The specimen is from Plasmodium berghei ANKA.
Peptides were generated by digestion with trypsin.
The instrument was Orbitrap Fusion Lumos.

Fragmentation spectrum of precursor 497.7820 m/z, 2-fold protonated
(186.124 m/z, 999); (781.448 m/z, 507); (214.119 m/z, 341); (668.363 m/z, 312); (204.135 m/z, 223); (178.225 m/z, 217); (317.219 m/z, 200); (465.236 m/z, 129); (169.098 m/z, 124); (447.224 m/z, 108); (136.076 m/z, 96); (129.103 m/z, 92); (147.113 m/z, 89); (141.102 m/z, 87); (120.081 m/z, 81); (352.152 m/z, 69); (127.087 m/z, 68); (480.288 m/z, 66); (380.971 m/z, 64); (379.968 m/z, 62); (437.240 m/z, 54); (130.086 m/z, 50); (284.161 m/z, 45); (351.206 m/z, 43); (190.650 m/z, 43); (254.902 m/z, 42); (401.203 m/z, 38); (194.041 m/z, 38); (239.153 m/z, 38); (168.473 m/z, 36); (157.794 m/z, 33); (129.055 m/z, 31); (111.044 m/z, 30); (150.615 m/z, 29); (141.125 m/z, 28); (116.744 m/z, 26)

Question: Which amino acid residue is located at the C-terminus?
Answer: Lysine, i.e. K.

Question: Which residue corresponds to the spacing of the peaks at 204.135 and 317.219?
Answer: The interval measures 113.084 and matches leucine or isoleucine (L/I), residue mass 113.084.

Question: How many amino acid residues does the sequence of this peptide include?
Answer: Residues: 9.

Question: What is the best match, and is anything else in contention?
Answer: NVISTYIGK, firm, 99%

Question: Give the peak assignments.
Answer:
mz,ion
129.103,y1-18
130.086,y1-17
136.076,imm. Y
147.113,y1
186.124,a2
204.135,y2
214.119,b2
317.219,y3
352.152,int(STY)
465.236,int(ISTY)
480.288,y4
668.363,y6
781.448,y7

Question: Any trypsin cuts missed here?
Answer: None were missed.

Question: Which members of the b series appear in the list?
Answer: b2.